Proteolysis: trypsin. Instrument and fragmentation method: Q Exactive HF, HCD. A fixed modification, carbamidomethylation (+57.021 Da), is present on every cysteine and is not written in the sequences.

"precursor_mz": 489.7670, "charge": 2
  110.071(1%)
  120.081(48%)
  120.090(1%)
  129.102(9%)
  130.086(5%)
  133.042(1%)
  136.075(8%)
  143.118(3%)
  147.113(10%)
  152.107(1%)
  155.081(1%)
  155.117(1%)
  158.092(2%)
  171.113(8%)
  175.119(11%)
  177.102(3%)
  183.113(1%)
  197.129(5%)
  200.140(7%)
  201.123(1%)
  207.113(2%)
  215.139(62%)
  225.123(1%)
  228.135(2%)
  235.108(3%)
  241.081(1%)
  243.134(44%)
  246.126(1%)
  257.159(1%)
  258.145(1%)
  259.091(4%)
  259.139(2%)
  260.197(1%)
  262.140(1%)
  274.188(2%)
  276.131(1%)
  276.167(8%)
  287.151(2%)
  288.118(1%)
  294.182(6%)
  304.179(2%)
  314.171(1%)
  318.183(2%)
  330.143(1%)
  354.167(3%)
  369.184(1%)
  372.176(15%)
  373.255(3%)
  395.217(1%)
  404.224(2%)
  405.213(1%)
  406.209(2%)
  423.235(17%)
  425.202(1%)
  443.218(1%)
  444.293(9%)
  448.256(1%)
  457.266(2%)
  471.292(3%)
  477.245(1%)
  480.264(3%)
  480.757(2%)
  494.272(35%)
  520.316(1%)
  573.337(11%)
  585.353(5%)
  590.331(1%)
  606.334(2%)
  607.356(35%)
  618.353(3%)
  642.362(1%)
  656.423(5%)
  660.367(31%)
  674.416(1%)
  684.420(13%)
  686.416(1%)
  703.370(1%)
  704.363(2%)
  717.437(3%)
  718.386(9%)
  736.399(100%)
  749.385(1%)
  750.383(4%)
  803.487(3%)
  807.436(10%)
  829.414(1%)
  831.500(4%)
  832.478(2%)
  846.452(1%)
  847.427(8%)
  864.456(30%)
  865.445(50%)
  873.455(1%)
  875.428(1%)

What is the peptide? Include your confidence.
LEELAFTR 99%

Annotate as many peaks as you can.
120.081 → immonium F
158.092 → y1-NH3
175.119 → y1
215.139 → a2
225.123 → b2-H2O
241.081 → int EE-H2O
243.134 → b2
259.091 → int EE
259.139 → y2-NH3
276.167 → y2
304.179 → y5^2+
314.171 → int ELA
354.167 → b3-H2O
372.176 → b3
406.209 → y3-NH3
423.235 → y3
477.245 → y4-NH3
480.757 → precursor-H2O^2+
494.272 → y4
590.331 → y5-NH3
607.356 → y5
703.370 → b6
718.386 → y6-H2O
736.399 → y6
847.427 → y7-H2O
865.445 → y7
Probably mixed in: LGFSEAVVR (2+, m/z 489.27): b2 171.113, y2 274.188, b3 318.183, y3 373.255, b4 405.213, y4 444.293, y5 573.337, y6 660.367, b7 704.363, y7 807.436, y8 864.456